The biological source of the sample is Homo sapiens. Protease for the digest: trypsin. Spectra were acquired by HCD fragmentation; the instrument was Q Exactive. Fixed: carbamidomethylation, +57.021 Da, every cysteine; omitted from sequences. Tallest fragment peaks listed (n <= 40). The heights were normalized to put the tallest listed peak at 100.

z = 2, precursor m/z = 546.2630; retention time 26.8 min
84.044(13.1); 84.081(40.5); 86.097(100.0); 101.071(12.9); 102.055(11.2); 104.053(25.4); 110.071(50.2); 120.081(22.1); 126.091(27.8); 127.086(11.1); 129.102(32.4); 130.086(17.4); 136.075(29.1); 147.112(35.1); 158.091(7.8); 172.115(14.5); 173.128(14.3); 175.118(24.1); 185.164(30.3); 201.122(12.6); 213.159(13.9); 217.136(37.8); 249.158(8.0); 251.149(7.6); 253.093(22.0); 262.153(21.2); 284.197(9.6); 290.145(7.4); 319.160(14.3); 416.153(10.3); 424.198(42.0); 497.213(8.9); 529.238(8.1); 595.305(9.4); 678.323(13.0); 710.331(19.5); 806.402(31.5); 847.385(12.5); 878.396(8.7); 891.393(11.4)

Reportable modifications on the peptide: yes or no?
No.

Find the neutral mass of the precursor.
(m/z − 1.00728) × 2 = 1090.511 Da.

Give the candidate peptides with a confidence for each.
MLHDYIGDK - confident, 99%

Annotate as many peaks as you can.
147.112 = y1; 319.160 = y3; 595.305 = y5; 710.331 = y6; 847.385 = y7; 424.198 = y7++; 497.213 = b4; 129.102 = y1-H2O; 130.086 = y1-NH3; 217.136 = a2; 251.149 = LH internal; 253.093 = HD internal; 416.153 = HDY internal; 529.238 = LHDY internal; 84.081 = immonium K-NH3; 86.097 = immonium L/I; 104.053 = immonium M; 110.071 = immonium H; 136.075 = immonium Y

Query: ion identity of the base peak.
The identity of the m/z 86.097 peak is immonium L/I: the immonium ion of leucine or isoleucine.